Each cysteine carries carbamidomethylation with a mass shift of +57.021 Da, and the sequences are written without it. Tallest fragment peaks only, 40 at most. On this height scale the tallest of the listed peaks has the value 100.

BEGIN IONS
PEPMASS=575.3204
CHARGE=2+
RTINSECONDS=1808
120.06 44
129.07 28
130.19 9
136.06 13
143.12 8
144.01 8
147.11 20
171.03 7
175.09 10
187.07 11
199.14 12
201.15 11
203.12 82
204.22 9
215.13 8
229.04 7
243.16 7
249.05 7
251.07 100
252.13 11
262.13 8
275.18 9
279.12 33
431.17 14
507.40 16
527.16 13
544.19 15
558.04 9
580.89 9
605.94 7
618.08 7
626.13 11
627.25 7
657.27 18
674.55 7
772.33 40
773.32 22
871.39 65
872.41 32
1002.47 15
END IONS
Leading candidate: FMVDILNAVK (very high, 99%)
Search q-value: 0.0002 | Protein match: Nucleolar MIF4G domain-containing protein 1 homolog (CG9004, Q9W020) | Species: Drosophila melanogaster | Precursor neutral mass: 1148.626 Da
Fragment matches: 129.07 y1-H2O, 147.11 y1, 229.04 y2-NH3, 251.07 a2, 279.12 b2, 431.17 y4, 527.16 y5-NH3, 544.19 y5, 657.27 y6, 772.33 y7, 773.32 y7 isotope, 871.39 y8, 872.41 y8 isotope, 1002.47 y9

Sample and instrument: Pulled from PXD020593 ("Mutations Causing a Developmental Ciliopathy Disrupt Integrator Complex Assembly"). Species listed for the study: Drosophila melanogaster and Homo sapiens. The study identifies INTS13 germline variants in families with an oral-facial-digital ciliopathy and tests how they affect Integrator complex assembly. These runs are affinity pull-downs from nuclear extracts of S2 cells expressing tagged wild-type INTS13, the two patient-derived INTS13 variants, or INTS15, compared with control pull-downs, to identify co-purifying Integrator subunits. The peptides come from proteins digested with trypsin. Data acquired on Orbitrap Fusion. Low-resolution MS/MS; allow 0.5 m/z on fragment masses.